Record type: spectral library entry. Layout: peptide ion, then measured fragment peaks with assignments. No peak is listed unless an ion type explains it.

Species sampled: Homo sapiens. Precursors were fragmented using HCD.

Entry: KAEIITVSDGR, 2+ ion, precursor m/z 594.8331
182.129 5 b2-H2O
183.113 7 b2-NH3
200.139 16 b2
215.139 5 internal-IT
232.140 84 y2
311.172 16 b3-H2O
312.155 6 b3-NH3
314.171 8 internal-AEI
329.182 16 b3
414.271 15 a4
424.256 7 b4-H2O
425.240 8 b4-NH3
434.201 19 y4
442.264 24 b4
527.354 14 a5
533.268 24 y5
555.350 17 b5
585.827 8 parent-H2O++
586.318 11 parent-NH3++
634.315 95 y6
747.398 100 y7
755.466 6 b7
860.481 54 y8
957.523 19 b9
971.514 5 y9-H2O
989.524 64 y9
1060.562 74 y10
Confidence in the match: confident

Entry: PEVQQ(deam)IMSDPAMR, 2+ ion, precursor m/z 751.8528
175.119 9 y1
199.107 25 a2
227.102 66 b2
228.134 7 internal-VQ
258.108 4 internal-QQ(deam)
326.170 28 b3
357.176 6 internal-EVQ
371.192 3 internal-QQ(deam)I
454.229 12 b4
457.221 5 y4-NH3
474.249 100 y4
555.276 2 a5
580.264 3 y10-H2O++
583.272 14 b5
589.275 5 y5
676.306 14 y6
696.355 6 b6
807.348 29 y7
920.432 22 y8
1029.461 3 b9
1031.461 3 y9-H2O
1049.477 20 y9
1159.522 3 y10-H2O
1160.512 5 y10-NH3
1177.535 14 y10
1276.604 11 y11
1405.650 3 y12
Confidence in the match: confident